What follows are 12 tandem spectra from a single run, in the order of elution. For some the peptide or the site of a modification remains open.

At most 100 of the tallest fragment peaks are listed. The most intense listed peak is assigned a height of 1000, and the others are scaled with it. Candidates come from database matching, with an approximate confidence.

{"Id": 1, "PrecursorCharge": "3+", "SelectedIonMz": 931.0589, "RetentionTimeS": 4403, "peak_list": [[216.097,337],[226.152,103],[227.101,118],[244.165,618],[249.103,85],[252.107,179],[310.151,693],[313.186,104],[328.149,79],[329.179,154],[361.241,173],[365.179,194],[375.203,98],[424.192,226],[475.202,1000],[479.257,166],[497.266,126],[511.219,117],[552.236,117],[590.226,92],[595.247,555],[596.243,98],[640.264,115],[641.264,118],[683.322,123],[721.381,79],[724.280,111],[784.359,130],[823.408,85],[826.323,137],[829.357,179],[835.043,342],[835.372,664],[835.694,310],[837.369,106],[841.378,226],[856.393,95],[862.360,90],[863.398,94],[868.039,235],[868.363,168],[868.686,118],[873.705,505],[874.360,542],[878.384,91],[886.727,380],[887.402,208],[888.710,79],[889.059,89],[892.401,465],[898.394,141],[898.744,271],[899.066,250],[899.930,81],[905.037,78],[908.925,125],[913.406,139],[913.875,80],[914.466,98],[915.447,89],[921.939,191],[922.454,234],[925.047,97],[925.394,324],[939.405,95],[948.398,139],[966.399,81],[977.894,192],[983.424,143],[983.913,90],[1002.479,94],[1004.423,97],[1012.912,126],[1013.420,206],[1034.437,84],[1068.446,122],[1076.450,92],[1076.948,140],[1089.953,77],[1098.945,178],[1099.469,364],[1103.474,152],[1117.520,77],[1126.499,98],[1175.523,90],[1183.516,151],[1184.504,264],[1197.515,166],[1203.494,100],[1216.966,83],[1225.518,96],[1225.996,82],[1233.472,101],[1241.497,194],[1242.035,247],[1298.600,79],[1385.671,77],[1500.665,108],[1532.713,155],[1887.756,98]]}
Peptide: TAHNSEADLEETFNEHELEPSS(ph)PK, 0.95
Mods: phosphorylation on S22
Matched intensity: 39%
Bonds covered: 14 of 23
Species: Cricetulus griseus
Fragment matches: y2+ = 244.17; y5+ = 595.25; y6+ = 724.28; y7+ = 837.37; y8+ = 966.40; y9+ = 1103.47; y9++ = 552.24; y14++ = 862.36; y16++ = 983.42; y18++ = 1076.45; y20++ = 1184.50; y21++ = 1241.50; b3+ = 310.15; b4+ = 424.19; b5+ = 511.22; b6+ = 640.26; b8+ = 826.32; b9+ = 939.41; b10+ = 1068.45; b11+ = 1197.52; b17++ = 977.89; b18++ = 1034.44; b19++ = 1098.95; y2-H2O+ = 226.15; y3-H3PO4+ = 313.19; y5-H3PO4+ = 497.27; y8-H2O+ = 948.40; y8-NH3++ = 475.20; b12-NH3++ = 641.26; b19-H2O++ = 1089.95; b22-H3PO4++ = 1225.52; p-H3PO4+++ = 898.39; p-H2O+++ = 925.05; p-NH3+++ = 925.39; y18++ isotope = 1076.95

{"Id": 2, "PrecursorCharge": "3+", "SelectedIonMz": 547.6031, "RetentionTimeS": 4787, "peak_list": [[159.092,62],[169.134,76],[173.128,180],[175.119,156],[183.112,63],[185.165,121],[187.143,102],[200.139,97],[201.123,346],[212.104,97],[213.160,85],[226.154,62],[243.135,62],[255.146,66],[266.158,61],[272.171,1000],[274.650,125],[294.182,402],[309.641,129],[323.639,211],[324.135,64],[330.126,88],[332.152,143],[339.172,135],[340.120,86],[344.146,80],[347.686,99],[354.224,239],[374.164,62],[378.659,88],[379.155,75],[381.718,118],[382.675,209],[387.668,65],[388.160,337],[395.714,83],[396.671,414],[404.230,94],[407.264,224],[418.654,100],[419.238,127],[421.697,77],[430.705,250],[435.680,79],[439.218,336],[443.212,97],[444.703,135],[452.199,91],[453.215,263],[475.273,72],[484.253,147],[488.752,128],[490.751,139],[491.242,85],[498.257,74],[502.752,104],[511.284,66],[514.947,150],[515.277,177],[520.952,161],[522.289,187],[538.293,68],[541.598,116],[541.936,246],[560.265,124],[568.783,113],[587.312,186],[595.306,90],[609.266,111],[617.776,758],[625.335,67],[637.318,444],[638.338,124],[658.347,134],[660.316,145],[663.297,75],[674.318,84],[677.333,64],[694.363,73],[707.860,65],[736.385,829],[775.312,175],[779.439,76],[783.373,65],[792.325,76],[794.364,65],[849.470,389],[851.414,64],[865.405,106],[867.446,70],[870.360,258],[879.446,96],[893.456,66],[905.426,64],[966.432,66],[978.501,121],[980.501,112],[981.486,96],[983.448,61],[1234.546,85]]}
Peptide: KRS(ph)PNELVDDLFK, 0.99
Mods: phosphorylation on S3
Matched intensity: 52%
Bonds covered: 8 of 12
Species: Cricetulus griseus
Fragment matches: y2+ = 294.18; y3+ = 407.26; y4+ = 522.29; y5+ = 637.32; y6+ = 736.39; y7+ = 849.47; y8+ = 978.50; y10++ = 595.31; b3+ = 452.20; b5+ = 663.30; b5++ = 332.15; b6++ = 396.67; b7+ = 905.43; b7++ = 453.22; b8++ = 502.75; b9++ = 560.27; b10+ = 1234.55; b10++ = 617.78; b11++ = 674.32; y12-H3PO4++ = 707.86; b3-H3PO4+ = 354.22; b5-NH3++ = 323.64; b6-H3PO4+ = 694.36; b6-NH3+ = 775.31; b6-H3PO4++ = 347.69; b6-H2O++ = 387.67; b6-NH3++ = 388.16; b7-H3PO4++ = 404.23; b7-NH3++ = 444.70; b10-H3PO4++ = 568.78; b10-NH3++ = 609.27; b11-H3PO4++ = 625.34; p-H3PO4+++ = 514.95; p-H2O+++ = 541.60; p-NH3+++ = 541.94; internal LV-CO = 185.17; internal PN = 212.10; internal LV = 213.16; internal EL = 243.14; internal VDD = 330.13; internal DDL = 344.15; internal LVDD = 443.21; p-H3PO4+++ isotope = 515.28

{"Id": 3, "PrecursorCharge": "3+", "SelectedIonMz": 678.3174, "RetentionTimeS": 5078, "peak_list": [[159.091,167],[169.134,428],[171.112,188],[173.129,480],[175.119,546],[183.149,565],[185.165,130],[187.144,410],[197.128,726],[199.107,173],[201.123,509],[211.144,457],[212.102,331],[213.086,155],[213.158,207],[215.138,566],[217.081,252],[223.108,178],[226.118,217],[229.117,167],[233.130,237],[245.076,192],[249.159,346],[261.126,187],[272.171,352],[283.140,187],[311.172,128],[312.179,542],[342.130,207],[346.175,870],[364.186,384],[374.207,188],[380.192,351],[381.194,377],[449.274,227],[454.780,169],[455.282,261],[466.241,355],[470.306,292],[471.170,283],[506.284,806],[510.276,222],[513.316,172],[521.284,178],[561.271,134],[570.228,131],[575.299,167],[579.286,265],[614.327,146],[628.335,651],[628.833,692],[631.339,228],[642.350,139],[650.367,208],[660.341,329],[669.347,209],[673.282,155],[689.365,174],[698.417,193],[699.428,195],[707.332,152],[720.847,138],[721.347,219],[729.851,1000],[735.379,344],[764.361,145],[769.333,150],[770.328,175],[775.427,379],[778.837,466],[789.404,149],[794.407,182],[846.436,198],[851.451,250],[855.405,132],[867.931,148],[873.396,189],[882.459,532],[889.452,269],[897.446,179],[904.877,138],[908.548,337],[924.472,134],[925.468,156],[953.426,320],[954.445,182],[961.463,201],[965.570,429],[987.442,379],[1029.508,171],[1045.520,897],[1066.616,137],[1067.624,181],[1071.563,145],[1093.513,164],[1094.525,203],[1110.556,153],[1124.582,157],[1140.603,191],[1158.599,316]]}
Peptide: ISYIPDEEVNSLS(ph)PPHR, 0.99
Mods: phosphorylation on S13
Matched intensity: 28%
Bonds covered: 9 of 16
Fragment matches: y1+ = 175.12; y2+ = 312.18; y4+ = 506.28; y5+ = 673.28; y7+ = 873.40; y8+ = 987.44; y13++ = 778.84; b2+ = 201.12; b3+ = 364.19; y5-H3PO4+ = 575.30; y6-NH3+ = 769.33; y7-H3PO4+ = 775.43; y13-H3PO4++ = 729.85; y13-NH3++ = 770.33; y15-H3PO4++ = 867.93; b3-H2O+ = 346.18; a2+ = 173.13; internal PDE = 342.13; internal YIP = 374.21; internal PDEE = 471.17

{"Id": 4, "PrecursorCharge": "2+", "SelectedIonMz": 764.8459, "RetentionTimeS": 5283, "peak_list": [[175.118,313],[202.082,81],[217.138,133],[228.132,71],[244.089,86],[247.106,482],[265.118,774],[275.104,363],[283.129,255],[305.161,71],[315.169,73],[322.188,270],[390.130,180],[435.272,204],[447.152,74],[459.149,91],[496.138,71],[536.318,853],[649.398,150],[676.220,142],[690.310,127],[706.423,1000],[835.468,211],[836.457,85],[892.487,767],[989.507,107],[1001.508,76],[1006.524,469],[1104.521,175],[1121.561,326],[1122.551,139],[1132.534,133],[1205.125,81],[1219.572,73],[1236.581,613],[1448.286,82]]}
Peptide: EYDDNGEGITLFR, 0.99
Mods: none
Matched intensity: 77%
Bonds covered: 11 of 12
Fragment matches: y1+ = 175.12; y2+ = 322.19; y3+ = 435.27; y4+ = 536.32; y5+ = 649.40; y6+ = 706.42; y7+ = 835.47; y8+ = 892.49; y9+ = 1006.52; y10+ = 1121.56; y11+ = 1236.58; y2-NH3+ = 305.16; y9-NH3+ = 989.51; y10-NH3+ = 1104.52; y11-NH3+ = 1219.57; b2-H2O+ = 275.10; b3-H2O+ = 390.13; b6-H2O+ = 676.22; a2+ = 265.12

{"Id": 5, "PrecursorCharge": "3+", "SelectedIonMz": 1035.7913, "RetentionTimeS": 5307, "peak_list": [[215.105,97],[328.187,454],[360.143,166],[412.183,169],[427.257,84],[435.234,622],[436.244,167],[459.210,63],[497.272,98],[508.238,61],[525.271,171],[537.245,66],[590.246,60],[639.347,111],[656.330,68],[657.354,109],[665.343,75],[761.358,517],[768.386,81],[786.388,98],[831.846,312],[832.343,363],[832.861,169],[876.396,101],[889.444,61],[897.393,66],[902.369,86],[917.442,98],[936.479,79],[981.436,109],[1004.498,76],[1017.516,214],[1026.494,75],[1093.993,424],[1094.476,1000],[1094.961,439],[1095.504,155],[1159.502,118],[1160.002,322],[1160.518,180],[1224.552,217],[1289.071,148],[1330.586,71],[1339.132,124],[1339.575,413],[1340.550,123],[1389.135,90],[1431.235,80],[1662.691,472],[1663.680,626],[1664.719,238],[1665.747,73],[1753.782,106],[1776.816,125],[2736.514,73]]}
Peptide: VDIVTEEMPEN(deam)ALPSDEDDKDPNDPYR as its M+1 isotope, 0.85
Mods: deamidation on N11
Matched intensity: 54%
Bonds covered: 12 of 26
Fragment matches: y3+ = 435.23; y6+ = 761.36; y7+ = 876.40; y8+ = 1004.50; y14+ = 1662.69; y14++ = 831.85; y17++ = 981.44; y19++ = 1094.48; y20++ = 1160.00; y23++ = 1339.58; b2+ = 215.11; b3+ = 328.19; b4+ = 427.26; b6+ = 657.35; b7+ = 786.39; b8+ = 917.44; y23-H2O++ = 1330.59; b6-H2O+ = 639.35; b7-H2O+ = 768.39; a8+ = 889.44; internal TEE = 360.14; internal VTEE = 459.21; y14++ isotope = 832.34

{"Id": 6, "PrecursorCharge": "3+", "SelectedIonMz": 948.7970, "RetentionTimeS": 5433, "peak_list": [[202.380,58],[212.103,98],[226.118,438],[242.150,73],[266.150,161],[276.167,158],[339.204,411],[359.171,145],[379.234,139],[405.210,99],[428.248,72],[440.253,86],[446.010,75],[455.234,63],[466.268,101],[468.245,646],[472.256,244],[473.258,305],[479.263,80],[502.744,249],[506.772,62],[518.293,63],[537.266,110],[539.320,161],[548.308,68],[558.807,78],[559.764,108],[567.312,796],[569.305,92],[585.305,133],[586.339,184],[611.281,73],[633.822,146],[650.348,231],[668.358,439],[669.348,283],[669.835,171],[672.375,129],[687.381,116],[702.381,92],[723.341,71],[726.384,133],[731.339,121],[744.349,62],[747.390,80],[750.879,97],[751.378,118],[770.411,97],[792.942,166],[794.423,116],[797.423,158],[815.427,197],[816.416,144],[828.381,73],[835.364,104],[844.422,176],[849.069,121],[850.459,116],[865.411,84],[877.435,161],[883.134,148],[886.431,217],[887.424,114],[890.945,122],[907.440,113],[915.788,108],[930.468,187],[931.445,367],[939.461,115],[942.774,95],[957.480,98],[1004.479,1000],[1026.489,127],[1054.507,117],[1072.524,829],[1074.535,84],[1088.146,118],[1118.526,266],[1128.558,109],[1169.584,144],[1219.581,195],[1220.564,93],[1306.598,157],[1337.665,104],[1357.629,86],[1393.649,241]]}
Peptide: LTSEHYLLDPPALSSTNPC(cam)TQLETR as its M+1 isotope, 0.99
Mods: carbamidomethylation on C19
Matched intensity: 38%
Bonds covered: 17 of 24
Fragment matches: y2+ = 276.17; y3+ = 405.21; y4+ = 518.29; y6+ = 747.39; y7+ = 907.44; y8+ = 1004.48; y8++ = 502.74; y9+ = 1118.53; y9++ = 559.76; y10+ = 1219.58; y11+ = 1306.60; y12+ = 1393.65; y16++ = 886.43; b6+ = 731.34; b7+ = 844.42; b8++ = 479.26; b9+ = 1072.52; b10+ = 1169.58; b10++ = 585.31; b11++ = 633.82; b12+ = 1337.67; b12++ = 669.35; y16-H2O++ = 877.44; b9-H2O+ = 1054.51; p-NH3+++ = 942.77; internal PPA = 266.15; internal PPAL = 379.23; internal PPALS = 466.27

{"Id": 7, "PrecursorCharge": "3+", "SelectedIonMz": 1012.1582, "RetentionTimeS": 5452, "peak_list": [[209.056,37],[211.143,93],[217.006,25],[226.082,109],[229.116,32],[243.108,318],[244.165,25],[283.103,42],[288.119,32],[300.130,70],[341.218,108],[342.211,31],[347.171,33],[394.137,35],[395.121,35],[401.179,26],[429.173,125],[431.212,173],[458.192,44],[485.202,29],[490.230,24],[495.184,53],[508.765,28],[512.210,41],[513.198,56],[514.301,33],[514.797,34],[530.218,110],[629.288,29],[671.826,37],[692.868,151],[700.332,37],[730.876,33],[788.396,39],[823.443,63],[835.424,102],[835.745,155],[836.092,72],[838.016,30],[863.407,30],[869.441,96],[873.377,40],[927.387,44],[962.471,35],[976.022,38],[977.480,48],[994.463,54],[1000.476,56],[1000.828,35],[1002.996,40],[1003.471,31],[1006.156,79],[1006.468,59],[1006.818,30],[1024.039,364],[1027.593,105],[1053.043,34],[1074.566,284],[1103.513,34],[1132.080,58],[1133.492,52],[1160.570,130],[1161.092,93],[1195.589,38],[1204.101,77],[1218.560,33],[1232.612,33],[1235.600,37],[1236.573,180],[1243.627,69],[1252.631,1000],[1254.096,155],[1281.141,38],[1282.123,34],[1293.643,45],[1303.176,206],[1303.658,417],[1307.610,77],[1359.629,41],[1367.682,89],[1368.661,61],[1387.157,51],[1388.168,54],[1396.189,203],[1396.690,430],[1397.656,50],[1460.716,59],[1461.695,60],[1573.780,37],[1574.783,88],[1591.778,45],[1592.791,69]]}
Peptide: NQGETPSGDTPGTFFLPASLSANNTPTRR as its M+1 isotope, 0.90
Mods: none
Matched intensity: 48%
Bonds covered: 10 of 28
Fragment matches: y9++ = 508.77; y13++ = 692.87; y19++ = 1024.04; y20++ = 1074.57; y21++ = 1132.08; y23++ = 1204.10; y24++ = 1252.63; y26++ = 1367.68; y27++ = 1396.19; b2+ = 243.11; b3+ = 300.13; b4+ = 429.17; b5+ = 530.22; y23-NH3++ = 1195.59; y24-H2O++ = 1243.63; b2-NH3+ = 226.08; b3-NH3+ = 283.10; b5-H2O+ = 512.21; b5-NH3+ = 513.20; a4+ = 401.18; p-NH3+++ = 1006.16; internal LP = 211.14; internal GET = 288.12; internal PSGDT = 458.19; y27++ isotope = 1396.69

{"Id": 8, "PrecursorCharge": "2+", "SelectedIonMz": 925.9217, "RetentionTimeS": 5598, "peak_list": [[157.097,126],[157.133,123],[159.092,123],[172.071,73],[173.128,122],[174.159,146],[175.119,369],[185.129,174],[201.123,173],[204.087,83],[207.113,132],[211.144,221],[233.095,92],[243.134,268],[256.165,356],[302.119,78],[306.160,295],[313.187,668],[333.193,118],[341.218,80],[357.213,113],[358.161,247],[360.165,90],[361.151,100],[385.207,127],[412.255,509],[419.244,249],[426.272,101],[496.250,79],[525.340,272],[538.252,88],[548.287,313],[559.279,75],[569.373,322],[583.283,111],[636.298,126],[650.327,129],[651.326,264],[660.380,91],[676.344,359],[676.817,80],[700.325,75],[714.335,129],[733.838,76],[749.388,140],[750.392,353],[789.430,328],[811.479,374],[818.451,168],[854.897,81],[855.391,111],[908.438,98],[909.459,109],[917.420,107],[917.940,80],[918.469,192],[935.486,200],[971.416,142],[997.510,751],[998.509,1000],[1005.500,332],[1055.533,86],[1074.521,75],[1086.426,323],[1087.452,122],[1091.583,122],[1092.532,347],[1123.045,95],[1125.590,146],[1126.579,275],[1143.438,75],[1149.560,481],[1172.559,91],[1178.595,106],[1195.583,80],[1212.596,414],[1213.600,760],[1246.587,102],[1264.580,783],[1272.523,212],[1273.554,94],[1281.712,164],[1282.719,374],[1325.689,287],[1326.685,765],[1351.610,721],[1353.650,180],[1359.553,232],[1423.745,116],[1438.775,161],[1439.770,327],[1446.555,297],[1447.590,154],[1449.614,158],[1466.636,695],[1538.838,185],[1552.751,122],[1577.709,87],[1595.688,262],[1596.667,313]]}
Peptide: AALEDSN(deam)GSSELQEIMR, 0.99
Mods: deamidation on N7
Matched intensity: 32%
Bonds covered: 15 of 16
Fragment matches: y1+ = 175.12; y2+ = 306.16; y3+ = 419.24; y4+ = 548.29; y5+ = 676.34; y6+ = 789.43; y7+ = 918.47; y8+ = 1005.50; y9+ = 1092.53; y10+ = 1149.56; y11+ = 1264.58; y12+ = 1351.61; y13+ = 1466.64; y14+ = 1595.69; y15++ = 854.90; b3+ = 256.17; b4+ = 385.21; y9-H2O+ = 1074.52; y9-NH3++ = 538.25; y11-H2O+ = 1246.59; y13-NH3+ = 1449.61; a4+ = 357.21; p-NH3++ = 917.42; internal LED = 358.16; y15++ isotope = 855.39

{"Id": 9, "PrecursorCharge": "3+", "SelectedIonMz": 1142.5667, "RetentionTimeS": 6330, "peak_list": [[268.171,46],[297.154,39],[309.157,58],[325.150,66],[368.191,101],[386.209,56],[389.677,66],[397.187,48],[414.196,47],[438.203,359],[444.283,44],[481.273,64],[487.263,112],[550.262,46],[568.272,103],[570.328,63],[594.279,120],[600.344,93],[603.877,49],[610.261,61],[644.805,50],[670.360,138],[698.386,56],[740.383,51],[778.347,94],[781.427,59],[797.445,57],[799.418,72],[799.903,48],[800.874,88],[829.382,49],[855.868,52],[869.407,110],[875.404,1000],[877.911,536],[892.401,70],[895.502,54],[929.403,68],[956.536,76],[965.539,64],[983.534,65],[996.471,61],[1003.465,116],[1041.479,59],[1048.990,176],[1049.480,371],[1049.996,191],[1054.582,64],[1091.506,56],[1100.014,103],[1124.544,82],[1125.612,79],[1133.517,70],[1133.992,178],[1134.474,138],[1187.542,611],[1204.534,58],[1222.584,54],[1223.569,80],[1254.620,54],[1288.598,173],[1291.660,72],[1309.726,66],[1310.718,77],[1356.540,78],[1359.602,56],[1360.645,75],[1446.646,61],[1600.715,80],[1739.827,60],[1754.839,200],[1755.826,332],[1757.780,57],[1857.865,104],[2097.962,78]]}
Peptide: SVAGALAQTLAAATTPGSTPGPGSATPSQPPATC(cam)SSR as its M+2 isotope, 0.99
Mods: carbamidomethylation on C34
Matched intensity: 58%
Bonds covered: 18 of 36
Species: Cricetulus griseus
Fragment matches: y5+ = 610.26; y7+ = 778.35; y7++ = 389.68; y8+ = 875.40; y8++ = 438.20; y9+ = 1003.47; y11+ = 1187.54; y11++ = 594.28; y12+ = 1288.60; y12++ = 644.81; y14+ = 1446.65; y16+ = 1600.72; y16++ = 800.87; y17++ = 829.38; y18+ = 1754.84; y18++ = 877.91; y22++ = 1048.99; b5+ = 386.21; b7+ = 570.33; b8+ = 698.39; b9+ = 799.42; b11+ = 983.53; b12+ = 1054.58; b13+ = 1125.61; y18-NH3++ = 869.41; b4-H2O+ = 297.15; b5-H2O+ = 368.19; b6-H2O+ = 481.27; b9-H2O+ = 781.43; b10-NH3+ = 895.50; b11-H2O+ = 965.54; b15-H2O+ = 1309.73; b15-NH3+ = 1310.72; internal PGPG = 309.16; internal TPSQ = 414.20

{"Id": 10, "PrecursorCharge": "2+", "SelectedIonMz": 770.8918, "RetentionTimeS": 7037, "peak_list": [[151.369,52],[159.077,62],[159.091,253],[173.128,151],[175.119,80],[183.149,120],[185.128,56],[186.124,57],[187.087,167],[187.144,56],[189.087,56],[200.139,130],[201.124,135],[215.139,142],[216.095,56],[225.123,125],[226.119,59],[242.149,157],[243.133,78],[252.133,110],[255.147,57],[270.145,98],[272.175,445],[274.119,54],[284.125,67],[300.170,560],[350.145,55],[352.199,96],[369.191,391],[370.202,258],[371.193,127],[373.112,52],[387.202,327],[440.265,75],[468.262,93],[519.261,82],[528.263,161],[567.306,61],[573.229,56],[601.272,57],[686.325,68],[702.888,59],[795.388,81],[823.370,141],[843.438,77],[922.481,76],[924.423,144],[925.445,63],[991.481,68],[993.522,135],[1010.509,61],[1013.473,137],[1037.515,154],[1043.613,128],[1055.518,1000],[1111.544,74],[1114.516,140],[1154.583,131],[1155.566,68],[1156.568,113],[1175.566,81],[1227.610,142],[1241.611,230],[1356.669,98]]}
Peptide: LWSVPDC(cam)SLLHTL, 0.90
Mods: carbamidomethylation on C7
Matched intensity: 52%
Bonds covered: 4 of 12
Species: Cricetulus griseus
Termini: one end was not made by the enzyme
Fragment matches: y7+ = 843.44; y9+ = 1055.52; y9++ = 528.26; y10+ = 1154.58; y11+ = 1241.61; b2+ = 300.17; b3+ = 387.20; y2-H2O+ = 215.14; y3-H2O+ = 352.20; y9-H2O+ = 1037.52; y9-H2O++ = 519.26; b3-H2O+ = 369.19; b4-H2O+ = 468.26; a2+ = 272.18; internal SL-CO = 173.13; internal SL = 201.12; internal WS = 274.12; internal PDC(cam)SL = 573.23; imm(W) = 159.09

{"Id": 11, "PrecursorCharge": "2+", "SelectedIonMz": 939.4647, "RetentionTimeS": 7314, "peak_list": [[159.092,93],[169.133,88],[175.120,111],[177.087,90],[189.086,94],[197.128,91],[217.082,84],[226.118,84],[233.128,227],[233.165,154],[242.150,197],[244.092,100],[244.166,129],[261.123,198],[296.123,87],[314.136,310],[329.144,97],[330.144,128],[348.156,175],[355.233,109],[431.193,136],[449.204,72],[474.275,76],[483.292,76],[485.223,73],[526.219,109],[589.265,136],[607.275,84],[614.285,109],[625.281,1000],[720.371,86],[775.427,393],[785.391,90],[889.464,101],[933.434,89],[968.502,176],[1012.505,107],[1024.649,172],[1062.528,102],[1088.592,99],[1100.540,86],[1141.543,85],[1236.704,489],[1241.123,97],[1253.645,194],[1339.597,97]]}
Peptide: QLIQIDQEWVPYSTSA, 0.80
Fragment matches: y2+ = 177.09; y6+ = 625.28; b2+ = 242.15; b3+ = 355.23; b4+ = 483.29; b8+ = 968.50; b10+ = 1253.65; y6-H2O+ = 607.28; internal PYS-H2O = 330.14; internal PYS = 348.16; internal PYST = 449.20; imm(W) = 159.09

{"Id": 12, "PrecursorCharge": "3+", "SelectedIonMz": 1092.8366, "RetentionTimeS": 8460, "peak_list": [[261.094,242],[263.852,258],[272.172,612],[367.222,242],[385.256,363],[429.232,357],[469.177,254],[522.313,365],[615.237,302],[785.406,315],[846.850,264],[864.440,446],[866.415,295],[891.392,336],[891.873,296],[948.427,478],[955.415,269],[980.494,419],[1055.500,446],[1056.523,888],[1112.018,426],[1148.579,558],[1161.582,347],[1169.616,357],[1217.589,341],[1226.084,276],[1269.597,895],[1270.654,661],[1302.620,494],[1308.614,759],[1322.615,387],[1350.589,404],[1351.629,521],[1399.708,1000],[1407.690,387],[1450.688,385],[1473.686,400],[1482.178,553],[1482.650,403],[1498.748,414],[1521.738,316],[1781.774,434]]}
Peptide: not identified

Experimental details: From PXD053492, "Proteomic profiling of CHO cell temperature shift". Species: Cricetulus griseus. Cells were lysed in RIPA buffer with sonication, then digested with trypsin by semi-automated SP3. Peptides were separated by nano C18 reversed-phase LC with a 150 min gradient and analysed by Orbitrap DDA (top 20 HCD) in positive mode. Sample conditions: strain: CHO-K1 (monoclonal antibody producing); material: cells; medium: SFM-II; treatment: 37 °C (no shift). Digestion of the proteins employed trypsin. Acquisition details: instrument Orbitrap Eclipse, fragmentation HCD.